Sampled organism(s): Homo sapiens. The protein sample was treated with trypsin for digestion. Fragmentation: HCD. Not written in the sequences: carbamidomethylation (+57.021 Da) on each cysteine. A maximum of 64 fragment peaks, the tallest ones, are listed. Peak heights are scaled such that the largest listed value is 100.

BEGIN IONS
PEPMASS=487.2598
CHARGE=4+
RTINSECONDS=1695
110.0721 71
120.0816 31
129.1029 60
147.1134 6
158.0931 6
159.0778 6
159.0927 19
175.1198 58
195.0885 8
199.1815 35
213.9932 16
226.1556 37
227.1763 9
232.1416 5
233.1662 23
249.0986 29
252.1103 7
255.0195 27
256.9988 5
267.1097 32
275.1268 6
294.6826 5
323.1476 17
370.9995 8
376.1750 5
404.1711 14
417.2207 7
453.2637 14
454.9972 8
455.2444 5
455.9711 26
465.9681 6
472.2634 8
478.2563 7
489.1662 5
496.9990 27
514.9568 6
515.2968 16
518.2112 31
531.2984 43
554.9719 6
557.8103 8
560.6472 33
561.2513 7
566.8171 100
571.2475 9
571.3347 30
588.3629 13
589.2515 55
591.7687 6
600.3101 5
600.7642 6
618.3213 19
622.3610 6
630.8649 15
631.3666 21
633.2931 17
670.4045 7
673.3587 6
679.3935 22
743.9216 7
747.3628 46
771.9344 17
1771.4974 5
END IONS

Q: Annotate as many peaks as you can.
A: 175.1198 y(1) +R, 588.3629 y(5), 294.6826 y(5)++, 531.2984 y(9)++, 566.8171 y(10)++ +A, 630.8649 y(11)++ +K, 679.3935 y(12)++ +P, 453.2637 y(12)+++, 771.9344 y(15)++ +GGA, 514.9568 y(15)+++, 560.6472 y(16)+++ +H, 454.9972 y(17)++++ +H, 267.1097 b(2) +(ac)-SH, 404.1711 b(3) +H, 518.2112 b(5) +GG, 589.2515 b(6) +A, 158.0931 y(1)-NH3, 472.2634 y(4)-NH3, 571.3347 y(5)-NH3, 670.4045 y(6)-NH3, 557.8103 y(10)-H2O++, 249.0986 b(2)-H2O, 376.1750 a(3), 561.2513 a(6), 159.0778 internal AS, 195.0885 internal HG, 226.1556 internal PK, 252.1103 internal HGG, 275.1268 internal HH, 323.1476 internal HGGA, 110.0721 immonium H, 159.0927 immonium W, 455.2444 y(17)++++ isotope, 631.3666 y(11)++ isotope

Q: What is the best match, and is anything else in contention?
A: (ac)-SHHGGAPKASTWVVASRR
Chance of being right: 99%